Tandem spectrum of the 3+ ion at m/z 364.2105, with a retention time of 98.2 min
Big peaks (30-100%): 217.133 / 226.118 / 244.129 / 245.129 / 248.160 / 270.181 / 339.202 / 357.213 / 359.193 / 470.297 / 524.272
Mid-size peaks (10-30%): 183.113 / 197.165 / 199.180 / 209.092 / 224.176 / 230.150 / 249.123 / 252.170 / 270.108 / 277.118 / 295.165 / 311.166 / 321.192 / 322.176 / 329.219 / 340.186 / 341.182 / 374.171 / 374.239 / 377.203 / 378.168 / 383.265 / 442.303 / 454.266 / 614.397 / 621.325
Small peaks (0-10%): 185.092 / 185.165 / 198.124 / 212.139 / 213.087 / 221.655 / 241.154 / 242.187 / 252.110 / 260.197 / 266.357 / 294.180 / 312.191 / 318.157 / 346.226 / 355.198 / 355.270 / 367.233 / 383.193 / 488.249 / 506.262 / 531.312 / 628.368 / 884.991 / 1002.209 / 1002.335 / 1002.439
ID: DKLIPFETK - 0.99
PTMs: none
Elemental formula: C51H83N11O15
Intensity explained: 66%
Bonds covered: 6 of 8
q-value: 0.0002
Protein: Protein translocase subunit SecA (secA, Q8KD18)
Residues: 55-63
Protein's organism: Chlorobaculum tepidum
Assignments:
217.133	PF-CO internal
226.118	b2-H2O
230.150	y2-H2O
242.187	KL internal
244.129	b2
245.129	PF internal
248.160	y2
249.123	FE-CO internal
277.118	FE internal
311.166	y5^2+
329.219	a3
339.202	b3-H2O
340.186	b3-NH3
355.270	KLI internal
357.213	b3
359.193	y3-H2O
374.171	PFE internal
377.203	y3
378.168	FET internal
442.303	a4
470.297	b4
506.262	y4-H2O
524.272	y4
621.325	y5

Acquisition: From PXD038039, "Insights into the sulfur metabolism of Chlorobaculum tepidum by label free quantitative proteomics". Sample organism: Chlorobaculum tepidum TLS. Sample conditions: material: whole cell lysate; time: 40 hours post incubation. Digestion protease: trypsin. Peptides were fragmented with HCD.